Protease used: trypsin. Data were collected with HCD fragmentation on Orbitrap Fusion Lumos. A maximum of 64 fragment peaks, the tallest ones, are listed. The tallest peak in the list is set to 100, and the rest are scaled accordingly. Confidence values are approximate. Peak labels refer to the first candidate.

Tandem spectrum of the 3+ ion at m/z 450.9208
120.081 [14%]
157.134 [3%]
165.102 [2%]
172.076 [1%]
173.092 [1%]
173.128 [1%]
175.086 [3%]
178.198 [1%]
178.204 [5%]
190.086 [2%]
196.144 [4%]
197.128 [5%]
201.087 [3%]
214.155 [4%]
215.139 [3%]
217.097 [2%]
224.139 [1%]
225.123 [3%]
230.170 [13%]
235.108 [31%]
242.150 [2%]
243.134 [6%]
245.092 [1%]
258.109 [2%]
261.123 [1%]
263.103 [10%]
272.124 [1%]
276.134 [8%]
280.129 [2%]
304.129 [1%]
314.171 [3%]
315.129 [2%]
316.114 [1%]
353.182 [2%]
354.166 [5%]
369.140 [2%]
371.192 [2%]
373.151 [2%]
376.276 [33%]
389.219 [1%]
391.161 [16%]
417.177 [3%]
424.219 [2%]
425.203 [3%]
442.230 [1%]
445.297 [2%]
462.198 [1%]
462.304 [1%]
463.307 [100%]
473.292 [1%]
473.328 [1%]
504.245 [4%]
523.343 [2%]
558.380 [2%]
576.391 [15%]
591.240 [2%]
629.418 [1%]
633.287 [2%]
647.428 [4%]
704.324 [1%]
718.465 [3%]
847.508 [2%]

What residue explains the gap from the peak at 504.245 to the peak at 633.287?
That is a gap of 129.042, so it matches glutamate (E) (residue mass 129.043).

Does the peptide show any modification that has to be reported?
Yes. The peptide carries the following: a TMT 6/10/11-plex tag on K10.

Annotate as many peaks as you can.
463.307 -> y2; 376.276 -> y1; 235.108 -> a2; 391.161 -> b3; 576.391 -> y3; 120.081 -> immonium F; 230.170 -> intact tag; 263.103 -> b2; 276.134 -> internal-FQ; 243.134 -> internal-IE; 504.245 -> b4; 214.155 -> internal-QI-28; 647.428 -> y4; 201.087 -> internal-EA; 314.171 -> internal-IEA; 225.123 -> internal-IE-18; 215.139 -> internal-IE-28; 718.465 -> y5; 242.150 -> internal-QI; 371.192 -> internal-QIE; 633.287 -> b5; 373.151 -> b3-18; 445.297 -> y2-18; 353.182 -> internal-QIE-18; 558.380 -> y3-18; 847.508 -> y6; 272.124 -> internal-EAA; 245.092 -> b2-18; 389.219 -> internal-FQI; 173.092 -> internal-EA-28; 442.230 -> internal-QIEA; 704.324 -> b6; 629.418 -> y4-18

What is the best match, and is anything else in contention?
DFQIEAAISK(tmt)
Assignment confidence: 0.99

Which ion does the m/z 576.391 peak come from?
m/z: 576.391 | Ion: y3 | Description: the last 3 residues (ISK), charge 1+

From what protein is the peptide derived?
Very long-chain specific acyl-CoA dehydrogenase, mitochondrial (Acadvl, P50544), residues 411 to 420.

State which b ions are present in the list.
b2, b3, b4, b5 and b6.

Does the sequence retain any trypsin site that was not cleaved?
No missed cleavages.